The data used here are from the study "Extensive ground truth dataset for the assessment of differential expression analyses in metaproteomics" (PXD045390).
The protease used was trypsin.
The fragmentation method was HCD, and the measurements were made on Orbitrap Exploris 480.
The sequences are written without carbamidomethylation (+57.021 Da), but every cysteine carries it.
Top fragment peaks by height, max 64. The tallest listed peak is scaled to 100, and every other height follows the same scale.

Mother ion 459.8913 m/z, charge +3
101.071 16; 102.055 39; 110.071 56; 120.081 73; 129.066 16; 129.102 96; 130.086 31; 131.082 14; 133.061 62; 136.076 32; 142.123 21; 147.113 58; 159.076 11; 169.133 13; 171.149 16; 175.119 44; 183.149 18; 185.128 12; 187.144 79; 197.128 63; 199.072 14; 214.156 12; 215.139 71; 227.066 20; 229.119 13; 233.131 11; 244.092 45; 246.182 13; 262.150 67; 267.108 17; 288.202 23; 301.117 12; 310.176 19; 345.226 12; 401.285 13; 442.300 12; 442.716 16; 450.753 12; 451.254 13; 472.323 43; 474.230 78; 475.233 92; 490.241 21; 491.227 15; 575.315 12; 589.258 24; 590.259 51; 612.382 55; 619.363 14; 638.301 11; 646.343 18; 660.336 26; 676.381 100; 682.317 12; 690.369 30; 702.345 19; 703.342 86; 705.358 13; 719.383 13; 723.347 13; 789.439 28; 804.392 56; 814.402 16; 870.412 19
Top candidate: QIEHFFEHYK
Confidence in the match: 0.90
Runners-up: none
Precursor error: +0.5 ppm; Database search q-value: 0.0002; Observed mass: 1376.652 Da
Fragment assignments: 101.071 a(1) | 102.055 immonium E | 110.071 immonium H | 120.081 immonium F | 129.102 y(1)-18 | 130.086 y(1)-17 | 136.076 immonium Y | 147.113 y(1) | 214.156 a(2) | 310.176 y(2) | 490.241 b(4)-18 | 491.227 b(4)-17 | 638.301 b(5)-17 | 723.347 y(5) | 870.412 y(6)
Probably mixed in: DQGM(ox)AILR (2+, m/z 460.23): 175.119 y(1) | 244.092 b(2) | 288.202 y(2) | 301.117 b(3) | 401.285 y(3) | 472.323 y(4) | 619.363 y(5) | 676.381 y(6)